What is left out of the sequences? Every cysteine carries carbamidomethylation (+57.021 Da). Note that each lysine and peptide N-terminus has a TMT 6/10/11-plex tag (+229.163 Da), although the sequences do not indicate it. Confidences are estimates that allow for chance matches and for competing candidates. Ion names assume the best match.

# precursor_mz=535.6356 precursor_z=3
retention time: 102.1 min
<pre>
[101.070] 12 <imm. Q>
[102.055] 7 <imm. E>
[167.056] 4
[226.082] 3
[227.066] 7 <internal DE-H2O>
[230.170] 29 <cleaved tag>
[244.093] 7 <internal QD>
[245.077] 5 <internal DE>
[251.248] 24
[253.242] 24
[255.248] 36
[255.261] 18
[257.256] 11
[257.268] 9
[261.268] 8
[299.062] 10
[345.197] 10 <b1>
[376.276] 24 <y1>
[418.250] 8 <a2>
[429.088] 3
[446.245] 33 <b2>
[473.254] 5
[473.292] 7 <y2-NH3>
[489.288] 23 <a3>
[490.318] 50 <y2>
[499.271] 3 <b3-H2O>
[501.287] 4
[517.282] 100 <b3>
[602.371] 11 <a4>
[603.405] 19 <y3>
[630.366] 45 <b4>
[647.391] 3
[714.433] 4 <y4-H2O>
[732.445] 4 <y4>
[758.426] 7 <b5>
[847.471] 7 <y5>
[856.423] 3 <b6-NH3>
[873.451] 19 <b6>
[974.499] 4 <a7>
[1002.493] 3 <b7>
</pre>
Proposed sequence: DTALQDELNK [firm, 99%]
PTMs: only the fixed ones
Calculated monoisotopic mass: 1603.8823 Da
Share of listed intensity explained: 74%
Taxon: Cyprinodon variegatus

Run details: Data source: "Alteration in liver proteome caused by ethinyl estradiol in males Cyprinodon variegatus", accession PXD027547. Sample: Cyprinodon variegatus. The sample: run type: fraction series; material: liver; sex: male; TMT mix: 5 ethinyl estradiol 100 ng/L pools and 5 solvent control (DMSO) pools; time: 7 days exposure. Enzyme used for proteolysis: trypsin. Instrument: LTQ Orbitrap Elite.